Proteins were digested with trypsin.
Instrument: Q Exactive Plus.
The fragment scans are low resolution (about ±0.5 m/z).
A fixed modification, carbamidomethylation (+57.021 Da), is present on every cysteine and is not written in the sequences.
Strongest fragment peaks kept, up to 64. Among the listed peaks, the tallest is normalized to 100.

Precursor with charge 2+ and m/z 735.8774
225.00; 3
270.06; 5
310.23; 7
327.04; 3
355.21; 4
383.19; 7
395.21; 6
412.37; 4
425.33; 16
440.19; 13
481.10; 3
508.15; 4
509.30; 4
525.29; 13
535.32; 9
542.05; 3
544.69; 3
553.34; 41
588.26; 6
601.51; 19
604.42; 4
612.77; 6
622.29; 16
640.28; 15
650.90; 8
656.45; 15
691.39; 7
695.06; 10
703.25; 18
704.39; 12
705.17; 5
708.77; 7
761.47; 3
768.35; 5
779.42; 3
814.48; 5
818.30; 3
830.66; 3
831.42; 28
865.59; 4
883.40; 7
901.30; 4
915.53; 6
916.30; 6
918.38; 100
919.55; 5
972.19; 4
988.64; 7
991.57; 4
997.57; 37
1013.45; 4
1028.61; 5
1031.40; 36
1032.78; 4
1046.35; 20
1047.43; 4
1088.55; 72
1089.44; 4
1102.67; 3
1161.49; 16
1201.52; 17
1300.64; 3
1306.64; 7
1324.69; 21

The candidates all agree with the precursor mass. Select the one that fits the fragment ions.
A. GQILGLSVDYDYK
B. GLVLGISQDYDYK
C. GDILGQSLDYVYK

Option: B; peptide: GLVLGISQDYDYK. The b and y ions that match come to 10 for A, 23 for B and 4 for C.

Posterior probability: 99%
Peaks accounted for: b3 (270.06); y2 (310.23); a4 (355.21); b4 (383.19); a5 (412.37); y3 (425.33); b5 (440.19); a6 (525.29); b6-H2O (535.32); y9^2 (544.69); b6 (553.34); y4 (588.26); y10^2 (601.51); b7-H2O (622.29); b7 (640.28); y11^2 (650.90); y5 (703.25); b8 (768.35); y6 (831.42); b9 (883.40); y7-NH3 (901.30); y7 (918.38); y7 iso1 (919.55); y8-H2O (1013.45); b10-H2O (1028.61); y8 (1031.40); y9 (1088.55); y9 iso1 (1089.44); b11 (1161.49); y10 (1201.52); y11 (1300.64); b12-H2O (1306.64); b12 (1324.69)